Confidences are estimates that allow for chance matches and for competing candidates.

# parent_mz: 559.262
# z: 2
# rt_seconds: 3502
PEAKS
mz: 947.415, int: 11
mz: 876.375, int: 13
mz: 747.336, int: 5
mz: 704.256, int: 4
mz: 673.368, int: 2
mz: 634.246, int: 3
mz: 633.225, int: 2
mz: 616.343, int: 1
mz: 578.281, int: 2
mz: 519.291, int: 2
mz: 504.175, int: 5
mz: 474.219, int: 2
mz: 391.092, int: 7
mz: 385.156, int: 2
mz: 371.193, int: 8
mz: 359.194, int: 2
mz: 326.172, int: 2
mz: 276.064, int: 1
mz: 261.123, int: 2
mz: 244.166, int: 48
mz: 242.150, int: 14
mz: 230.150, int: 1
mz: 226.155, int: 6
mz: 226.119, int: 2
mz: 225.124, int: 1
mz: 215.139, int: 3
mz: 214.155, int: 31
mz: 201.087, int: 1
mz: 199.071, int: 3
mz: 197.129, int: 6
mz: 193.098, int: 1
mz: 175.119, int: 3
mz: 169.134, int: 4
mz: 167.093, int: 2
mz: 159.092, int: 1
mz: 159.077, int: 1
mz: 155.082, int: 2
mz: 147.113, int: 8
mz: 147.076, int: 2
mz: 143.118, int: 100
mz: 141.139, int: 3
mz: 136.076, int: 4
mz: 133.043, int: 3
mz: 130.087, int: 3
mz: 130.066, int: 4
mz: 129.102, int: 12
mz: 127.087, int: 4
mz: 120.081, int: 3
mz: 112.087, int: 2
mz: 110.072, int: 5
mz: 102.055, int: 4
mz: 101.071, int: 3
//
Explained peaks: a1 = 143.118, y2 = 244.166, a2 = 214.155, b2 = 242.150, y7 = 876.375, y1-H2O = 129.102, y8 = 947.415, b3 = 371.193, y1 = 147.113, int C[Carbamidomethyl]DD = 391.092, y2-H2O = 226.155, y6 = 747.336, int LC[Carbamidomethyl]DD = 504.175, imm(E) = 102.055, y1-NH3 = 130.087, imm(C(cam)) = 133.043, y5 = 634.246, y3 = 359.194, y4 = 474.219, int AE = 201.087, int C[Carbamidomethyl]D = 276.064
Proposed sequence: [Carbamidomethyl]-IAELC[Carbamidomethyl]DDPK
Posterior probability: 0.85
Other possibilities: nothing close
PTMs: carbamidomethylation on the N-terminus and carbamidomethylation on C5
Elemental formula: C46H76N12O18S
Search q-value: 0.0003
Organism: Homo sapiens
Precursor neutral mass: 1116.509 Da
Order taken from the database: none

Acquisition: The sample material stems from Homo sapiens. Sample conditions: material: skin stratum corneum (tape strip); clinical group: normal skin. Cleaved with trypsin. Instrument and fragmentation method: Q Exactive, HCD.